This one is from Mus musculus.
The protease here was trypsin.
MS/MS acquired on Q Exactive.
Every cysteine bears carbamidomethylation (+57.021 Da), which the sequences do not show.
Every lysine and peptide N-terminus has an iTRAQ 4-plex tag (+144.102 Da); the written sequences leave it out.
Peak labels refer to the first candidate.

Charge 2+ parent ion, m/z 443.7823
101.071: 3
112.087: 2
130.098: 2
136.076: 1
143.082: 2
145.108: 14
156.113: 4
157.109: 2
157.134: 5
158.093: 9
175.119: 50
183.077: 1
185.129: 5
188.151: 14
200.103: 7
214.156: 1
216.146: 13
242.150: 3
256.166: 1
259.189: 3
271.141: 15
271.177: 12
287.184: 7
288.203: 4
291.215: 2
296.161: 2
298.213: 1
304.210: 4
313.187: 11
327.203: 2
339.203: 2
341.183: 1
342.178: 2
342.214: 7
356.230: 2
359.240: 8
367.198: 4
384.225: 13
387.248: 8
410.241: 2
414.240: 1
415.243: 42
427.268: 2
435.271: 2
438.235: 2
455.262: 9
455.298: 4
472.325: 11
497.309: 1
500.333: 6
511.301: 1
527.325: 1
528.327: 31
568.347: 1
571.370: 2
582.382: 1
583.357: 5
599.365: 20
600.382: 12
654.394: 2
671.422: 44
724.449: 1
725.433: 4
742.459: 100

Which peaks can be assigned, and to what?
175.119 y1 +R
288.203 y2 +I
359.240 y3 +A
472.325 y4 +L
600.382 y5 +Q
671.422 y6 +A
216.146 b1 +A
287.184 b2 +A
415.243 b3 +Q
528.327 b4 +L
599.365 b5 +A
157.109 y1-H2O
158.093 y1-NH3
271.177 y2-NH3
342.214 y3-NH3
455.298 y4-NH3
583.357 y5-NH3
654.394 y6-NH3
511.301 b4-NH3
188.151 a1
259.189 a2
387.248 a3
500.333 a4
571.370 a5
435.271 precursor-NH3++
157.134 int LA-CO
185.129 int LA
200.103 int AQ
214.156 int QL-CO
242.150 int QL
298.213 int LAI
313.187 int AQL
384.225 int AQLA
101.071 imm(Q)
112.087 imm(R-NH3)
145.108 tag ion

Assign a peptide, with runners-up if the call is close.
1. AAQLAIR (confident, 99%)

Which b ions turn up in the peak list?
b1, b2, b3, b4 and b5.

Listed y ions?
y1, y2, y3, y4, y5 and y6.

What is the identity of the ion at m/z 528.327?
The m/z 528.327 peak is b4, meaning the first 4 residues (AAQL), charge 1+.

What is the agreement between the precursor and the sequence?
A theoretical m/z of 443.7832 puts the error at -2.0 ppm.